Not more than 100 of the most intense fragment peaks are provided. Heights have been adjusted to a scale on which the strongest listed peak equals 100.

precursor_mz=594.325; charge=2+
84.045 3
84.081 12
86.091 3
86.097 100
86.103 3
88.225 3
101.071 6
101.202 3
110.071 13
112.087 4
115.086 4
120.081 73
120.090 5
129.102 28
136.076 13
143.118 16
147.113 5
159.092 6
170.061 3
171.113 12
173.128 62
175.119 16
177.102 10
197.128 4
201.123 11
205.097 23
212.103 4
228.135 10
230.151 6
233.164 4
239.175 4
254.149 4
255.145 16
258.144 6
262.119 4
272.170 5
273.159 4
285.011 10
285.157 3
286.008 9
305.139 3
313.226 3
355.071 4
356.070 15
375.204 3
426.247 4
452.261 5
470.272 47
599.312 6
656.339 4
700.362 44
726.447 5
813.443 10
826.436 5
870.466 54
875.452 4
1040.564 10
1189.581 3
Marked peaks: 175.119 y1+ +R, 272.170 y2+ +P, 470.272 y4+ +PT, 599.312 y5+ +E, 700.362 y6+ +T, 813.443 y7+ +L, 870.466 y8+ +G, 1040.564 y10+ +GL, 205.097 b2+ +FG, 375.204 b4+ +LG, 255.145 y2-NH3+, 452.261 y4-H2O+, 177.102 a2+, 143.118 int GL-CO, 171.113 int GL, 228.135 int GLG, 84.045 imm. E-H2O, 86.097 imm. L/I, 112.087 imm. R-NH3, 120.081 imm. F
Proposed peptide: FGLGLTEPTPR
How sure: 99%
Chemical formula: C54H86N14O16
Matched intensity: 62%
Bonds covered: 9 of 10
Neutral mass: 1186.635 Da
Residues whose order the peaks leave open: P8-T9

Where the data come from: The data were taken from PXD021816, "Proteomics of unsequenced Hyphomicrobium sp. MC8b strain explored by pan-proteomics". Organism: Hyphomicrobium sp. MC8b. Experimental condition: strain: MC8b; material: cells; medium: mineral minimal medium; time: exponential phase; genome: PRJEB40967. Proteolysis was carried out with trypsin. For these measurements the instrument was Q Exactive HF.